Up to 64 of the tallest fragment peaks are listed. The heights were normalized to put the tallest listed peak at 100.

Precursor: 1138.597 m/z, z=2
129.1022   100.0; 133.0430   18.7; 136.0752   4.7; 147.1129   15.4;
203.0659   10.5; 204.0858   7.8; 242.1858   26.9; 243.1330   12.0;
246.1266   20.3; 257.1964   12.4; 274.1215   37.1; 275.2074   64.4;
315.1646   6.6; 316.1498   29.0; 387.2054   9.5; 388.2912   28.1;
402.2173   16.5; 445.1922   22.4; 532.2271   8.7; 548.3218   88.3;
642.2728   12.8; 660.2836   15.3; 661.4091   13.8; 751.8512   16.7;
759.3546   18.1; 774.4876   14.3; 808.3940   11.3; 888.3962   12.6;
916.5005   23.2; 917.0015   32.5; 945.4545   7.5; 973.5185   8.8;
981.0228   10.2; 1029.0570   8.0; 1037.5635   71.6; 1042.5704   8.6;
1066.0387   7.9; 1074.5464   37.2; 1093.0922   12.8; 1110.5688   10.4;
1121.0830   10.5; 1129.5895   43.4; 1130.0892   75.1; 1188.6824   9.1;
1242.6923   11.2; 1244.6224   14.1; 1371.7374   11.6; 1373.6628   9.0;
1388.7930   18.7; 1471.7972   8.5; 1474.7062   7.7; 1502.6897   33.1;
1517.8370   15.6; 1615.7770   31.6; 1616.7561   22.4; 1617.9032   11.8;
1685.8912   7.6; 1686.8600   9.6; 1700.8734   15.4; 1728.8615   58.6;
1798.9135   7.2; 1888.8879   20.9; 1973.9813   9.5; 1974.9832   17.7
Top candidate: SDLESQVESLREELIC(cam)LKK (confidence 0.99)
Modified residues: carbamidomethylation on C16
Formula: C96H166N26O35S
Bond coverage: 16 of 18
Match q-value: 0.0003
Measured neutral mass: 2275.179 Da
Residues the ladder does not order: S1-D2, S9-L10
Identified fragments:
y1: 147.1129
y2: 275.2074
y3: 388.2912
y4: 548.3218
y5: 661.4091
y6: 774.4876
y9: 1188.6824
y11: 1388.7930
y12: 1517.8370
y15++: 916.5005
y16++: 981.0228
y17++: 1037.5635
b2: 203.0659
b3: 316.1498
b4: 445.1922
b5: 532.2271
b6: 660.2836
b7: 759.3546
b8: 888.3962
b11: 1244.6224
b12: 1373.6628
b13: 1502.6897
b13++: 751.8512
b14: 1615.7770
b14++: 808.3940
b15: 1728.8615
b16: 1888.8879
y1-H2O: 129.1022
y2-H2O: 257.1964
y17-NH3++: 1029.0570
b6-H2O: 642.2728
a13: 1474.7062
a15: 1700.8734
parent-H2O++: 1129.5895
parent-NH3++: 1130.0892
internal LK: 242.1858
internal LE: 243.1330
internal IC(cam)-CO: 246.1266
internal IC(cam): 274.1215
internal SQV: 315.1646
internal LIC(cam): 387.2054
internal C(cam)LK: 402.2173
imm C(cam): 133.0430
y15++ M+1: 917.0015

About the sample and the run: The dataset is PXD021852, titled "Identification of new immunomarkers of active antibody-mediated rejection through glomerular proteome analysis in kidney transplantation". The analysed material came from Homo sapiens. Sample conditions: material: laser-microdissected glomeruli from FFPE kidney allograft biopsy. Digestion: trypsin. MS used: Orbitrap Fusion Lumos.